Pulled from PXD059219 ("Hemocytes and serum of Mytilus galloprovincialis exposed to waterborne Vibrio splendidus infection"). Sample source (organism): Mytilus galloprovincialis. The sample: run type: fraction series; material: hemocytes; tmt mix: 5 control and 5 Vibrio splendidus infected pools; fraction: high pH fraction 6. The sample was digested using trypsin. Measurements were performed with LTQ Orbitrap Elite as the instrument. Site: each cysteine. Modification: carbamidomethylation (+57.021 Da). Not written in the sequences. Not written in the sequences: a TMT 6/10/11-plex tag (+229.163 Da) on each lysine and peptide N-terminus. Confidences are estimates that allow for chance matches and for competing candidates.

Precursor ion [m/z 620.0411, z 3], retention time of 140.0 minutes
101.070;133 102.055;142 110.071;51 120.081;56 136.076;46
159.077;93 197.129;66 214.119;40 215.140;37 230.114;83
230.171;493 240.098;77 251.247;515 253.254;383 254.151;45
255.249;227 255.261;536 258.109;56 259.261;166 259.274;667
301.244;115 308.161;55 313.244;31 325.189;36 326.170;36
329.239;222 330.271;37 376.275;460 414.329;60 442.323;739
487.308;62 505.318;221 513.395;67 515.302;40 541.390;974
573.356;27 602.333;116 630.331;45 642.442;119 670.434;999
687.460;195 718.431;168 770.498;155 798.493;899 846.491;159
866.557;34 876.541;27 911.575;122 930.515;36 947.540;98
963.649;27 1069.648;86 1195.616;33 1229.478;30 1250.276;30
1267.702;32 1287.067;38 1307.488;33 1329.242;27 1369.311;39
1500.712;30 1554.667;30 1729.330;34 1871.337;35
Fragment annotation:
ion	m/z
y1+ +K	376.275
y2+ +E	505.318
y4+ +VN	718.431
y6+ +GA	846.491
y7+ +T	947.540
b1+ +V	329.239
b2+ +L	442.323
b3+ +V	541.390
b4+ +E	670.434
b5+ +Q	798.493
b6+ +L	911.575
b8+ +TG	1069.648
y2-H2O+	487.308
y3-NH3+	602.333
y7-NH3+	930.515
a1+	301.244
a2+	414.329
a3+	513.395
a4+	642.442
a5+	770.498
int TG	159.077
int LT-H2O	197.129
int VN	214.119
int LT	215.140
int TGA	230.114
int EQ-H2O	240.098
int EQ	258.109
Q immonium	101.070
E immonium	102.055
tag ion	230.171
Match: VLVEQLTGAVNEK
Match confidence: 99%
Could also be: none
Theoretical neutral mass: 1857.0977 Da; Precursor error: +2.0 ppm; Backbone bonds with an ion: 11 of 12; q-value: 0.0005; Taxon: Mytilus galloprovincialis; Precursor neutral mass: 1857.101 Da; Order taken from the database: V10-N11